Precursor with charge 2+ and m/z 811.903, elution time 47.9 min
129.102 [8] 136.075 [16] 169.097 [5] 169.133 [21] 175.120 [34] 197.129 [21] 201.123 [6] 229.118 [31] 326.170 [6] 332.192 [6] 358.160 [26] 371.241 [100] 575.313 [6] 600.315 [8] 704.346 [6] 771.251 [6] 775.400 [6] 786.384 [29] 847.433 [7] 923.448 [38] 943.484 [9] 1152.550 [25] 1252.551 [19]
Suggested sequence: LDELTQHWNDPVR
Assignment confidence: firm
Modifications: none; Chemical formula: C71H107N21O23; Cleavages seen: 8 of 12; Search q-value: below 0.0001; Neutral mass: 1621.791 Da; Residues whose order the peaks leave open: L1-D2, T5-Q6, N9-D10, P11-V12
Fragment matches: 175.12 [y1] | 371.24 [y3] | 600.32 [y5] | 786.38 [y6] | 923.45 [y7] | 1152.55 [y9] | 229.12 [b2] | 358.16 [b3] | 1252.55 [b10] | 201.12 [a2] | 169.13 [internal PV-CO] | 197.13 [internal PV]

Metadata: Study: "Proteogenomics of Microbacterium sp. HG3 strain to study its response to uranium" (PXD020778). Sample source (organism): Microbacterium sp. Recorded for this sample: strain: HG3. Proteolysis was carried out with trypsin. Mass spectrometer: Q Exactive HF.